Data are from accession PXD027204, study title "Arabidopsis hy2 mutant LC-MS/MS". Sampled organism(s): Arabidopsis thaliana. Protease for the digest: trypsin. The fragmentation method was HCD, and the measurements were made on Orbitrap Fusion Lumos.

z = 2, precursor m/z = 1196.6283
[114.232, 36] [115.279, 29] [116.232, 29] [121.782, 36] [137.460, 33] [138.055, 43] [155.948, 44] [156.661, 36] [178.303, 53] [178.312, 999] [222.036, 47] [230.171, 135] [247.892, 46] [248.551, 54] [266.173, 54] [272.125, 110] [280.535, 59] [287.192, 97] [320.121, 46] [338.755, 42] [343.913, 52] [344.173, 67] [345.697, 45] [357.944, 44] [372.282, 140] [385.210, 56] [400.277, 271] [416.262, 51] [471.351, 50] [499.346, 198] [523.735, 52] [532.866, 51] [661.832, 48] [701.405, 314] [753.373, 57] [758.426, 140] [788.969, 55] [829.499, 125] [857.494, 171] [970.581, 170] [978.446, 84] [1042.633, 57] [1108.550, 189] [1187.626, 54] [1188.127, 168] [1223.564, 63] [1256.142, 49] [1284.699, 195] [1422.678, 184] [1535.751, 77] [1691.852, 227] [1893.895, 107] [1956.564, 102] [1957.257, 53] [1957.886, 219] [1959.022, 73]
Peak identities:
753.373: y6
1108.550: y9 +INQ
1223.564: y10 +D
1422.678: y12 +AQ
1535.751: y13 +I
1691.852: y15 +GV
1893.895: y17 +SD
287.192: b1 +(+229.16)-G
400.277: b2 +L
499.346: b3 +V
701.405: b5 +SD
758.426: b6 +G
857.494: b7 +V
970.581: b8 +I
1284.699: b11 +AQD
344.173: y2-NH3
978.446: y8-NH3
372.282: a2
471.351: a3
829.499: a7
1187.626: precursor-H2O^2
1188.127: precursor-NH3^2
272.125: internal DGV
385.210: internal DGVI
230.171: whole tag
Best hit: (+229.16)-GLVSDGVIAQDINQASSFWR
Reliability: firm, 99%
Mods: a TMT 6/10/11-plex tag on the N-terminus
Precursor error: +1.5 ppm
Matched intensity: 57%
Backbone bonds with an ion: 10 of 19
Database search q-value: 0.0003